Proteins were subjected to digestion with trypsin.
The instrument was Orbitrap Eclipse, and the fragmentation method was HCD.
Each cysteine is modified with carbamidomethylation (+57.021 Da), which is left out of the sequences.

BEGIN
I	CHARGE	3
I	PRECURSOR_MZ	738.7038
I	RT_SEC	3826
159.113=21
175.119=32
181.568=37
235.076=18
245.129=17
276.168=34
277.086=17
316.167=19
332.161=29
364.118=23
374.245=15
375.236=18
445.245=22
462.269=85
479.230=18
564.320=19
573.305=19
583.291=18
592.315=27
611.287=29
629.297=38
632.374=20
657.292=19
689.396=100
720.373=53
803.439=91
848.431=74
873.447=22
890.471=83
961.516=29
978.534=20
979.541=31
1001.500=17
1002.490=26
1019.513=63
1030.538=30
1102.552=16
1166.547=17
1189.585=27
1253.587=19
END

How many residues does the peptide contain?
The peptide has 19 residues.

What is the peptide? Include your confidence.
FPAYLQQLSM[Oxidation]ESNGK[Acetyl]SVTR 0.99

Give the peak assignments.
y6 (689.396) | y7 (803.439) | y4 (462.269) | y8 (890.471) | b7 (848.431) | y9 (1019.513) | b6 (720.373) | y2 (276.168) | y1 (175.119) | b9-H2O (1030.538) | b8 (961.516) | int(PAY) (332.161) | b5 (592.315) | y11-CH4SO (1189.585) | y9-NH3 (1002.490) | int(SM[Oxidation]E) (364.118) | y8-NH3 (873.447) | y4-NH3 (445.245) | y5 (632.374) | y11 (1253.587) | b3 (316.167) | a5 (564.320) | int(PAYLQ) (573.305) | b4 (479.230) | int(SM[Oxidation]) (235.076) | y3 (375.236) | y9-H2O (1001.500) | int(M[Oxidation]E) (277.086) | y10 (1166.547) | b2 (245.129) | y10-CH4SO (1102.552)

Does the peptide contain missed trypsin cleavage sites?
Missed cleavages: none.

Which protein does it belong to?
Glucose-6-phosphate isomerase (PGI1, P12709), residues 357 to 375.

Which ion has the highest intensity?
Identity of m/z 689.396: y6 - the last 6 residues (GKSVTR), charge 1+.